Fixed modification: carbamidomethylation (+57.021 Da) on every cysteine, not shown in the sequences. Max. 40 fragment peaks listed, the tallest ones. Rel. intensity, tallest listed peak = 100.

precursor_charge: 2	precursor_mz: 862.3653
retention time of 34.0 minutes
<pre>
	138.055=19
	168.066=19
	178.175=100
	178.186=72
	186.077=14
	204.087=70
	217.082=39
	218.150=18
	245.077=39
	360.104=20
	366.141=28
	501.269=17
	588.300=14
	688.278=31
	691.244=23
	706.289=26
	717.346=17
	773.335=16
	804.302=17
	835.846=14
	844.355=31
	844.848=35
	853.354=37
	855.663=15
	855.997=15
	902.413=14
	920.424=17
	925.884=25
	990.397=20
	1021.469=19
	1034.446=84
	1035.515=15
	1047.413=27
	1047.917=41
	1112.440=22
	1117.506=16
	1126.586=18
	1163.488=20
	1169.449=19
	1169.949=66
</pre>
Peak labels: -
Peptide call: none found

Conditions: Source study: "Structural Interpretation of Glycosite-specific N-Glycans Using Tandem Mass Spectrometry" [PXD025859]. Sample details: organism: Mus musculus; material: brain; treatment: fucosidase. Proteins were digested with trypsin. Recorded with HCD fragmentation (instrument: Orbitrap Fusion Lumos).